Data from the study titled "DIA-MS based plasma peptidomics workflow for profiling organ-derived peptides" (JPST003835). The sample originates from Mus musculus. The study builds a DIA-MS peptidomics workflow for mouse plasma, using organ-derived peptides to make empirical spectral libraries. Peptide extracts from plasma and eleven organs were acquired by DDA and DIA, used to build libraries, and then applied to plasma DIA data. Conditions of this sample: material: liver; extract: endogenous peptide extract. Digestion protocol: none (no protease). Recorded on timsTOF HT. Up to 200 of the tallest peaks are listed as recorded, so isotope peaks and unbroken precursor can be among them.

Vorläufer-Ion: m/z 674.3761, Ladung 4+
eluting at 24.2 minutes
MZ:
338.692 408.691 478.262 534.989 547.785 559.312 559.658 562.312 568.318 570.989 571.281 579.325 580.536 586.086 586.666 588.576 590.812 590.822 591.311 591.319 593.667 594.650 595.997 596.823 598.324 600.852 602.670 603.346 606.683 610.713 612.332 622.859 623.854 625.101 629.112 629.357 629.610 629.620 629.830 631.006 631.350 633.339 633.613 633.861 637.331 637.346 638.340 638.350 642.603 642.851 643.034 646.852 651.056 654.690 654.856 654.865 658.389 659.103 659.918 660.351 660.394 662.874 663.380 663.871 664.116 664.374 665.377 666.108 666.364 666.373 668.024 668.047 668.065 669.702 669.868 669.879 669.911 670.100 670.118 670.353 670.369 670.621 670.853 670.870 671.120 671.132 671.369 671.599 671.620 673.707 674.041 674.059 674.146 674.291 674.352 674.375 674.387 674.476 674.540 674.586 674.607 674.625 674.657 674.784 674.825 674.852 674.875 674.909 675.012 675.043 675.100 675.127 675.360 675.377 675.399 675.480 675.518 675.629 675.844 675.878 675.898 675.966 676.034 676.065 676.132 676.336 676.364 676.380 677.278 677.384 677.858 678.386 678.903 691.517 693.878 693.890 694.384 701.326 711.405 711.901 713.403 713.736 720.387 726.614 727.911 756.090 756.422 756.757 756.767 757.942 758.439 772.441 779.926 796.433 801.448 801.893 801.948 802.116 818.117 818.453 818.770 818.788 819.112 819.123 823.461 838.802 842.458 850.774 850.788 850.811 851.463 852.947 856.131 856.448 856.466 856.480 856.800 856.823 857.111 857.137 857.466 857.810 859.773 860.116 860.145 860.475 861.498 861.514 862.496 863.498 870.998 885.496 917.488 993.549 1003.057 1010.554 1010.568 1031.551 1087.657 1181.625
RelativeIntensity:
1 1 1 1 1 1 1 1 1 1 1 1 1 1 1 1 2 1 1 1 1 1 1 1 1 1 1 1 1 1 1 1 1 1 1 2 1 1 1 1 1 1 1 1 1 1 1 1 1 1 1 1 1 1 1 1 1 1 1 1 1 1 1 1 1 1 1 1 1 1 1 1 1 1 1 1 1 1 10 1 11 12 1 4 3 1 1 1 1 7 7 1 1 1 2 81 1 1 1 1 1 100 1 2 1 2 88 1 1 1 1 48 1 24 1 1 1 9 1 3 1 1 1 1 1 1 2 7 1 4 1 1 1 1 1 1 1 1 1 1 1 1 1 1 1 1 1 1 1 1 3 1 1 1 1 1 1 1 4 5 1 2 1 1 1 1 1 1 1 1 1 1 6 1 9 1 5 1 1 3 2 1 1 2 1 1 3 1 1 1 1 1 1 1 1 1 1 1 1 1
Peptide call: KNWQNVRALYIKSTMGKPQRLY [firm]
Theoretical neutral mass: 2693.4588 Da
Share of listed intensity explained: 31%
Backbone bonds with an ion: 13 of 21
Protein match: Large ribosomal subunit protein uL1 (Rpl10a, P53026)
Precursor neutral mass: 2693.475 Da
Stretches of unproven order: N5-Y10, Q19-Y22
Assignments:
m/z 338.692: y(5)++
m/z 568.318: b(14)+++
m/z 579.325: y(4)
m/z 590.812: y(10)++
m/z 591.311: y(10)++ M+1
m/z 591.319: y(10)++ M+1
m/z 631.006: b(16)+++
m/z 637.346: b(10)++
m/z 654.856: y(11)++
m/z 669.868: prec-H2O++++
m/z 670.118: prec-NH3++++
m/z 670.369: prec-NH3++++ M+1
m/z 670.621: prec-NH3++++ M+2
m/z 670.870: prec-NH3++++ M+3
m/z 674.375: prec++++
m/z 693.890: b(11)++
m/z 711.405: y(12)++
m/z 711.901: y(12)++ M+1
m/z 713.403: y(18)+++
m/z 713.736: y(18)+++ M+1
m/z 756.090: y(19)+++
m/z 756.422: y(19)+++ M+1
m/z 756.757: y(19)+++ M+2
m/z 757.942: b(12)++
m/z 801.448: b(13)++
m/z 801.948: b(13)++ M+1
m/z 818.117: y(20)+++
m/z 818.453: y(20)+++ M+1
m/z 818.788: y(20)+++ M+2
m/z 819.123: y(20)+++ M+3
m/z 856.131: y(21)+++
m/z 856.466: y(21)+++ M+1
m/z 856.800: y(21)+++ M+2
m/z 857.137: y(21)+++ M+3
m/z 861.498: y(7)
m/z 862.496: y(7) M+1
m/z 863.498: y(7) M+2
m/z 917.488: b(15)++